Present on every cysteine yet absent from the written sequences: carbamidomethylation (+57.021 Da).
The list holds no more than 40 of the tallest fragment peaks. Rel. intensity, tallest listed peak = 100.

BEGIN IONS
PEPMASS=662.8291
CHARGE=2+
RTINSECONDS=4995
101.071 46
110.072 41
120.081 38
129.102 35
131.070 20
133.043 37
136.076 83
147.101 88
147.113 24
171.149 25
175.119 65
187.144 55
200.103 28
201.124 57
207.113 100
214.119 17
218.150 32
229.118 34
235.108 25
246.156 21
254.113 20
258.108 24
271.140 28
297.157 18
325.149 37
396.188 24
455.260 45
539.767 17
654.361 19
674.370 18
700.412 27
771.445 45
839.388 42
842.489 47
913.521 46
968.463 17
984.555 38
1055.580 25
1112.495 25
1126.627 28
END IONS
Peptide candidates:
1. VEQYMN[Deamidated]DIIAK	fair
Neutral mass: 1323.644 Da
Ion assignments:
imm Q 101.071
y_1-H2O 129.102
imm Y 136.076
y_1 147.113
a_2 201.124
y_2 218.150
b_2 229.118
y_9-H2O^2 539.767
y_6 674.370
y_8 968.463

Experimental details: The sample was taken from Chlamydomonas reinhardtii. The sample: strain: 21gr (CC-1690, mt+); genotype: wild type; material: cilia. Digestion enzyme: trypsin. Note that the data were acquired on Q Exactive HF with HCD fragmentation.